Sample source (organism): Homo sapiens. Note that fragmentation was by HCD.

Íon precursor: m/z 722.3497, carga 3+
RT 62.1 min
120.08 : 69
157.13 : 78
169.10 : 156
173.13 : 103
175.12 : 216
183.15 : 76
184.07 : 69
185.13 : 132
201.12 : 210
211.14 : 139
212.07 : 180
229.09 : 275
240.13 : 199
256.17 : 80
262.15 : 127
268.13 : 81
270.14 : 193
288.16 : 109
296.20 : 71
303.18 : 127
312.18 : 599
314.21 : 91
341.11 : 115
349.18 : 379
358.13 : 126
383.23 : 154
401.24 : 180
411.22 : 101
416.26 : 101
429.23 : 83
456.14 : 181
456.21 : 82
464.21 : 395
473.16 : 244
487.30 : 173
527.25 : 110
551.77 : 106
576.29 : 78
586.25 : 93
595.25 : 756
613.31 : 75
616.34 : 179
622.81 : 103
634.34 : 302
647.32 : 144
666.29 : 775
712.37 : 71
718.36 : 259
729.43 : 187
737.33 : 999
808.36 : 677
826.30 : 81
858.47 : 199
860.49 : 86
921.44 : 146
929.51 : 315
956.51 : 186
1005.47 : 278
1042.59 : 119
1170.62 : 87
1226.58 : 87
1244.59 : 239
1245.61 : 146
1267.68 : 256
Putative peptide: PLSMFAATADPAALAAAMDSSR
Estimated probability: 99%
Formula: C92H149N25O31S2 | Calculated monoisotopic mass: 2164.0293 Da | Error: -0.9 ppm | Explained intensity: 52% | Protein match: VPS35 endosomal protein-sorting factor-like (VPS35L, Q7Z3J2) | Organism: Homo sapiens
Ion assignments: y7 = 737.33 | y6 = 666.29 | y5 = 595.25 | y8 = 808.36 | y4 = 464.21 | y3 = 349.18 | b10 = 1005.47 | b7 = 718.36 | b13 = 1244.59 | y1 = 175.12 | LS internal = 201.12 | PAA internal = 240.13 | PA internal = 169.10 | b6 = 647.32 | b2 = 211.14 | AL internal = 185.13 | y2 = 262.15 | LS-CO internal = 173.13 | b13-H2O = 1226.58 | AAL internal = 256.17 | b5 = 576.29 | AL-CO internal = 157.13 | a2 = 183.15 | Imm-F = 120.08